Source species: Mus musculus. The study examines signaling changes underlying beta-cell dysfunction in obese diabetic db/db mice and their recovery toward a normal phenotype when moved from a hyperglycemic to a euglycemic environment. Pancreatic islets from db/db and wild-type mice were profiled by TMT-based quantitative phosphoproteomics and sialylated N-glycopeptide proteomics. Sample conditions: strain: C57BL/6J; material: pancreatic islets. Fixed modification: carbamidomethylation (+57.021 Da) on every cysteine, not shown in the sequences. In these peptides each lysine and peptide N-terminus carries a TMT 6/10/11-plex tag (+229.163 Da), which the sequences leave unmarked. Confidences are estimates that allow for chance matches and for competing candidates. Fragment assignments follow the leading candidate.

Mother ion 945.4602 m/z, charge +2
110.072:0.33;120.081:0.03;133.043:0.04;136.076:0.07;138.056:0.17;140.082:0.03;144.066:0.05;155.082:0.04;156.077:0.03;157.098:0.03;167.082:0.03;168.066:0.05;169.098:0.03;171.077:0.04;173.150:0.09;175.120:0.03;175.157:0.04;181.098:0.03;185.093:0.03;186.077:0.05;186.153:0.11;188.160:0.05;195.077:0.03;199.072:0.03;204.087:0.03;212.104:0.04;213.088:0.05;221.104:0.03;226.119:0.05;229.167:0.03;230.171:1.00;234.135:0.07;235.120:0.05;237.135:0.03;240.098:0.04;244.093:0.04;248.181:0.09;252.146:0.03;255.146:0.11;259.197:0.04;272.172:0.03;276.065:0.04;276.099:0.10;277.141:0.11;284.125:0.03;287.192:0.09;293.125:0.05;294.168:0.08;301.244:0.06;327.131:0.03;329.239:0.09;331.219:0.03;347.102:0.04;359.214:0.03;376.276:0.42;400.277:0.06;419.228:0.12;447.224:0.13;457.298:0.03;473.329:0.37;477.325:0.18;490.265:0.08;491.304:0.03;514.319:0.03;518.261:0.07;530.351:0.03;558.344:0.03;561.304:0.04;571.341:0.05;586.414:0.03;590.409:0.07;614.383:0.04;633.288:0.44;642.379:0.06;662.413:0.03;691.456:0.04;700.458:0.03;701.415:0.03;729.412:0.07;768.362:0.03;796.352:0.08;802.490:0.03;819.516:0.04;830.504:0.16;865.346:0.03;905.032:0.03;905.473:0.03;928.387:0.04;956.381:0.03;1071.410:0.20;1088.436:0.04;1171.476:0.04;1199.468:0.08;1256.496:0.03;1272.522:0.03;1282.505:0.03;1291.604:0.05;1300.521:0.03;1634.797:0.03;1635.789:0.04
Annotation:
230.171 → tag ion
633.288 → b4
376.276 → y1
1071.410 → b7
477.325 → y2
447.224 → b2
419.228 → a2
287.192 → b1
796.352 → b5
490.265 → a3
1199.468 → b8
518.261 → b3
136.076 → imm(Y)
590.409 → y3
928.387 → a6
819.516 → y5
691.456 → y4
133.043 → imm(C(cam))
347.102 → internal-CAD
259.197 → a1
1171.476 → a8
768.362 → a5
1272.522 → a9
1300.521 → b9
1282.505 → b9-H2O
956.381 → b6
802.490 → y5-NH3
Ranking: {"GCADYCN[Deamidated]QTITK": "99%"}
Mods: deamidation on N7; Protein's organism: Mus musculus